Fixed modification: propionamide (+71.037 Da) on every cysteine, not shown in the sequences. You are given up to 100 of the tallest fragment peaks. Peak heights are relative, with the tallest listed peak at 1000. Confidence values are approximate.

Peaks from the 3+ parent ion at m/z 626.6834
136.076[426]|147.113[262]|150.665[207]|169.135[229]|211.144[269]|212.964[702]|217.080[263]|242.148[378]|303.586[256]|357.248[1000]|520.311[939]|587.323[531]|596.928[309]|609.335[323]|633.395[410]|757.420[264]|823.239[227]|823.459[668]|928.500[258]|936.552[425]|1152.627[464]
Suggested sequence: LQQVGTVSELW(+3.99)IYPIK [0.90]
Modified residues: oxidation to kynurenine on W11; Molecular formula: C88H140N20O25; Calculated monoisotopic mass: 1877.0299 Da; Error: -0.8 ppm; Explained intensity: 59%; Bonds covered: 7 of 15; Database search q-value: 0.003; Stretches of unproven order: L1-Q2, Q3-V7, S8-E9, L10-W11, P14-I15
Fragment matches: 136.076 immonium Y, 147.113 y1, 211.144 int(PI), 217.080 int(SE), 242.148 b2, 357.248 y3, 520.311 y4, 609.335 b6-H2O, 633.395 y5, 936.552 y7, 1152.627 y9

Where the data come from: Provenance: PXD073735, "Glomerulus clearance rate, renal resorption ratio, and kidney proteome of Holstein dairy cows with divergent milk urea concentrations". Sampled organism(s): Bos taurus. Conditions of this sample: strain: German Holstein; material: kidney cortex and medulla; medium: total mixed ration, 15% crude protein. The sample was digested using trypsin. Spectrometer: Q Exactive HF.